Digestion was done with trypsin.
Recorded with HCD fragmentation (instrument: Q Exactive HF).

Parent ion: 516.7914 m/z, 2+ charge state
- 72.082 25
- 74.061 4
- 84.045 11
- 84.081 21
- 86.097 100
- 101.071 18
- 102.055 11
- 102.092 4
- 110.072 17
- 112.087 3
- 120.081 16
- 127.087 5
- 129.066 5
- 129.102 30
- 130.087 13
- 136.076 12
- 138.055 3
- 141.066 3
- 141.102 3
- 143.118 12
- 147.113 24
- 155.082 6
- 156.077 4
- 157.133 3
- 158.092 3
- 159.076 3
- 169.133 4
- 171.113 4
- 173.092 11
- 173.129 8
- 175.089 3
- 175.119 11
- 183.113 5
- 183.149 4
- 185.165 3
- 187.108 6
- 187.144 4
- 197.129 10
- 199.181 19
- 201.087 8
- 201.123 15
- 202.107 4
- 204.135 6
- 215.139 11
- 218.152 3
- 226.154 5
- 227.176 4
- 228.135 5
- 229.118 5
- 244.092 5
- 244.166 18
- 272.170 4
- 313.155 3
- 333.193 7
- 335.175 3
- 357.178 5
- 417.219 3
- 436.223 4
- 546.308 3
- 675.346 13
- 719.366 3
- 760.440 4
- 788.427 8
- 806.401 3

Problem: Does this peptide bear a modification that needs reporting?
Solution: The answer is no.

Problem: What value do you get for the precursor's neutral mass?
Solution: That works out to 1031.568 Da: (m/z − 1.00728) × 2.

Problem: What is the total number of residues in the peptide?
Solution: It contains 9 residues.

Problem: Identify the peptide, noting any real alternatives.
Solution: LIQELTMGK, probability 98%

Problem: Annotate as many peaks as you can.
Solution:
y(1): 147.113
y(2): 204.135
y(3): 335.175
y(4): 436.223
y(7): 806.401
b(2): 227.176
y(1)-H2O: 129.102
y(1)-NH3: 130.087
y(2)-NH3: 187.108
a(2): 199.181
imm. T: 74.061
imm. E-H2O: 84.045
imm. K-NH3: 84.081
imm. L/I: 86.097
imm. Q: 101.071
imm. E: 102.055

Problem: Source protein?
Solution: MYOsin heavy chain structural genes (myo-5, Q21000, Caenorhabditis elegans), residues 1279 to 1287.

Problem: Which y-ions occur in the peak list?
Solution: y1, y2, y3, y4 and y7.